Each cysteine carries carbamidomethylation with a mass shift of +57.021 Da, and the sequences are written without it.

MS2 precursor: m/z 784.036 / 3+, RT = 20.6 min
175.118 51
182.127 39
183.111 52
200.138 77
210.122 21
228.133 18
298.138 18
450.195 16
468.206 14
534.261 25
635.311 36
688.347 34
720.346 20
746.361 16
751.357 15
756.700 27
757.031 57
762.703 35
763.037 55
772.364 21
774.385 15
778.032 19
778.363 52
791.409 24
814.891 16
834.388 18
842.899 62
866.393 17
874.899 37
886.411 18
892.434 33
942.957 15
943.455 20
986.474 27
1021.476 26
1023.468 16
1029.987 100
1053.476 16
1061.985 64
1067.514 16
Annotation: y1 +R at 175.118 | y6 at 791.409 | y11²⁺ at 720.346 | y14²⁺ +GHD at 874.899 | y18²⁺ at 1061.985 | b2 +QV at 228.133 | y6-NH3 at 774.385 | y11-CH4SO²⁺ at 688.347 | y14-CH4SO²⁺ at 842.899 | y14-NH3²⁺ at 866.393 | y18-CH4SO²⁺ at 1029.987 | y18-NH3²⁺ at 1053.476 | b2-H2O at 210.122 | b3-NH3 at 298.138 | a2 at 200.138 | parent-CH4SO³⁺ at 762.703 | parent-H2O³⁺ at 778.032 | parent-NH3³⁺ at 778.363 | parent-CH4SO³⁺+i at 763.037
Sequence: QVSSTVGHDLM[+15.9949]HNHPYAERR (strong, 90%)
PTMs: oxidation on M11
Formula: C98H152N34O32S
Explained intensity: 58%
Bonds covered: 5 of 19
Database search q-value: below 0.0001
Source protein: GHMP kinase (Fjoh_1389, A5FK40)
Species: Flavobacterium johnsoniae
Residues whose order the peaks leave open: Q1-V2, S3-V6, G7-D9, L10-H14, P15-R19

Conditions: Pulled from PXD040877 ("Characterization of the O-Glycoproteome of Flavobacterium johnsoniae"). Sample organism: Flavobacterium johnsoniae UW101. Experimental condition: strain: UW101; material: soluble fraction; extract: SDS-PAGE gel bands, trypsin digest. Cleaved with trypsin. Instrument for these spectra: Orbitrap Fusion Lumos.